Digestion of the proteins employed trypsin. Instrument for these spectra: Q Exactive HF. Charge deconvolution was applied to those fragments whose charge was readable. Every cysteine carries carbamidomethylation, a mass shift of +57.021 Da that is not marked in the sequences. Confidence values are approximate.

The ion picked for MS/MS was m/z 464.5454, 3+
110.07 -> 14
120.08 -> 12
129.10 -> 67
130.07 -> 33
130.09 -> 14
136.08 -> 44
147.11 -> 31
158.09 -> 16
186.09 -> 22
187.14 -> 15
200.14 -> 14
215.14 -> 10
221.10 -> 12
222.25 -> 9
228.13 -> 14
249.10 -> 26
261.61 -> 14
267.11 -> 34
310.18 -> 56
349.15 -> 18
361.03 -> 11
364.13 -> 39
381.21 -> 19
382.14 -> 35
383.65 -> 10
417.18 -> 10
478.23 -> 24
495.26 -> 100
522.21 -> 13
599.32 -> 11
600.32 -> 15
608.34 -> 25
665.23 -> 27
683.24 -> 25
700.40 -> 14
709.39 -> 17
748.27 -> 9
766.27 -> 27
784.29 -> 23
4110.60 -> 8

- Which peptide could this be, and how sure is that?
  EHDWDTINAYK - firm, 99%

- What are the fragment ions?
  y1 +K (147.11), y2 +Y (310.18), y3 +A (381.21), y4 +N (495.26), y5 +I (608.34), y6 +T (709.39), b2 +EH (267.11), b3 +D (382.14), b5 +WD (683.24), b6 +T (784.29), y1-H2O (129.10), y1-NH3 (130.09), y4-NH3 (478.23), b2-H2O (249.10), b3-H2O (364.13), b5-H2O (665.23), b6-H2O (766.27), b6-H2O²⁺ (383.65), int(NA-CO) (158.09), int(NA) (186.09), int(TI-CO) (187.14), int(IN-CO) (200.14), int(TI) (215.14), int(IN) (228.13), int(NAY) (349.15), immonium H (110.07), immonium Y (136.08)

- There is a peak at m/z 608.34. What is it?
  The identity of the m/z 608.34 peak is y5: the last 5 residues (INAYK), charge 1+.

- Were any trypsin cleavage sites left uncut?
  Zero missed sites.